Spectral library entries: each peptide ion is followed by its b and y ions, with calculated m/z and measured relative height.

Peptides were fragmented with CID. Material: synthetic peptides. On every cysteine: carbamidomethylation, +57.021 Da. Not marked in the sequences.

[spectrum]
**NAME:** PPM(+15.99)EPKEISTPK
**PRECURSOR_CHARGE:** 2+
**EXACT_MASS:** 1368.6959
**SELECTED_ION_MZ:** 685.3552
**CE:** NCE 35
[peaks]
(244.166, 20) "y2", (471.191, 15) "b4", (545.329, 15) "y5", (588.302, 25) "y10^2", (636.829, 100) "y11^2", (825.381, 5) "b7", (899.520, 30) "y8", (938.465, 5) "b8",
(1028.562, 5) "y9", (1126.545, 35) "b10"

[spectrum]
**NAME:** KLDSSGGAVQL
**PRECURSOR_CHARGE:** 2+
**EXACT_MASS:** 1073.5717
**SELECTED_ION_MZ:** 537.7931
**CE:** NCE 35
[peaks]
(242.186, 23) "b2", (260.160, 26) "y2", (357.213, 6) "b3", (358.682, 3) "b8^2", (359.229, 7) "y3", (408.217, 27) "b9^2", (430.266, 1) "y4", (444.245, 3) "b4",
(472.246, 100) "b10^2", (487.287, 3) "y5", (531.277, 5) "b5", (544.309, 2) "y6", (588.299, 5) "b6", (631.341, 4) "y7", (645.320, 4) "b7", (716.357, 24) "b8",
(718.373, 3) "y8", (815.426, 70) "b9", (833.400, 2) "y9", (943.484, 12) "b10"

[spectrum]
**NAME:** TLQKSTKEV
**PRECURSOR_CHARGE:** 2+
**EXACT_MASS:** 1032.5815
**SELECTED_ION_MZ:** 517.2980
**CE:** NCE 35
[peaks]
(215.139, 19) "b2", (238.639, 4) "y4^2", (247.129, 5) "y2", (330.190, 2) "b6^2", (343.198, 11) "b3", (375.224, 8) "y3", (394.237, 5) "b7^2", (410.232, 17) "y7^2",
(458.759, 100) "b8^2", (466.774, 6) "y8^2", (471.293, 7) "b4", (476.271, 5) "y4", (558.325, 3) "b5", (563.304, 21) "y5", (659.372, 11) "b6", (691.398, 32) "y6",
(787.467, 39) "b7", (819.457, 35) "y7", (916.510, 2) "b8"

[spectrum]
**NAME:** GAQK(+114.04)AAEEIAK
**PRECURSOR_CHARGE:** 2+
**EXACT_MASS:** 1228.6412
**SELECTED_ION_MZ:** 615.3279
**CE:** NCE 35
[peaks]
(218.150, 16) "y2", (257.124, 6) "b3", (331.234, 14) "y3", (385.693, 5) "b7^2", (450.215, 1) "b8^2", (460.277, 34) "y4", (487.269, 12) "y8^2", (499.262, 37) "b4",
(506.757, 3) "b9^2", (542.275, 24) "b10^2", (551.299, 56) "y9^2", (570.299, 35) "b5", (586.817, 32) "y10^2", (589.319, 54) "y5", (641.337, 19) "b6", (660.356, 58) "y6",
(731.393, 100) "y7", (770.379, 19) "b7", (899.422, 11) "b8", (973.531, 34) "y8", (1012.506, 25) "b9", (1083.543, 30) "b10", (1101.590, 1) "y9"

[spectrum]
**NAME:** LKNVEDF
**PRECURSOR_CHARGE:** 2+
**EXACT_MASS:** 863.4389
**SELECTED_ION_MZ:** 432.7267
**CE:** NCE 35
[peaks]
(166.086, 64) "y1", (228.152, 2) "b4^2", (242.186, 22) "b2", (281.113, 57) "y2", (292.674, 11) "b5^2", (350.187, 20) "b6^2", (356.229, 19) "b3", (376.185, 5) "y6^2",
(410.156, 62) "y3", (455.298, 25) "b4", (509.224, 5) "y4", (584.340, 100) "b5", (623.267, 31) "y5", (699.367, 74) "b6", (751.362, 10) "y6"